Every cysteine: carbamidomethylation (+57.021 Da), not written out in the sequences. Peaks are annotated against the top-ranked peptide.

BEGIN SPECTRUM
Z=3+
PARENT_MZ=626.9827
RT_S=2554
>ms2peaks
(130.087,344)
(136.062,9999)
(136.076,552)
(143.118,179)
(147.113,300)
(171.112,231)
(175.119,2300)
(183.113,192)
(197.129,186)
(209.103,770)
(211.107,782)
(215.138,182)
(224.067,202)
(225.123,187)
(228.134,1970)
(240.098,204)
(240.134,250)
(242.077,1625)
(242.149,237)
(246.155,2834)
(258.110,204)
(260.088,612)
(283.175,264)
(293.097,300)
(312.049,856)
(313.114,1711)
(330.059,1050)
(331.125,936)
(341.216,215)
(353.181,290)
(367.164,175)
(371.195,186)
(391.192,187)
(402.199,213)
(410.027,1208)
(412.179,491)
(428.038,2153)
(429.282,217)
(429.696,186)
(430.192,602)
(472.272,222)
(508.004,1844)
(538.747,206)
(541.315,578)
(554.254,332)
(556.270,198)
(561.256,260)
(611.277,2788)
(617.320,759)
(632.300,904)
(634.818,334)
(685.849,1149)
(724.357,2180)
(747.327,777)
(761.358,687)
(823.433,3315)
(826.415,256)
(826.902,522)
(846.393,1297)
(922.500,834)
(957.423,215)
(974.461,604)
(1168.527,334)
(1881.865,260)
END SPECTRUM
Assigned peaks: 175.119: y1+, 246.155: y2+, 561.256: y5+, 632.300: y6+, 747.327: y7+, 846.393: y8+, 974.461: y9+, 556.270: y10++, 1168.527: y11+, 826.415: y15++, 228.134: b2+, 341.216: b3+, 957.423: y9-NH3+, 761.358: y14-NH3++, 211.107: b2-NH3+, 258.110: DAA internal, 353.181: LQE-H2O internal, 371.195: LQE internal
Candidates: {"VQLQELGHQVDAAEDAR": 0.99}
Modified residues: none | Formula: C78H127N25O29 | Monoisotopic mass: 1877.9232 Da | Bonds covered: 11 of 16 | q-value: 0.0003 | Measured neutral mass: 1877.926 Da | Order not fixed by the main ion series: V1-Q2, Q4-L6, A13-D15
Likely also present: DGSAVVLGYTDR/2 at m/z 626.81, with 260.088: b3+, 331.125: b4+, 391.192: y3+, 430.192: b5+, 554.254: y4+, 611.277: y5+, 724.357: y6+, 823.433: y7+, 922.500: y8+

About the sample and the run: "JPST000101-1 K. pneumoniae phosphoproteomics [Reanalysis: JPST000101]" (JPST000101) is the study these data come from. Species of origin: Klebsiella pneumoniae. The protease here was trypsin. The measurements were made on TripleTOF 5600.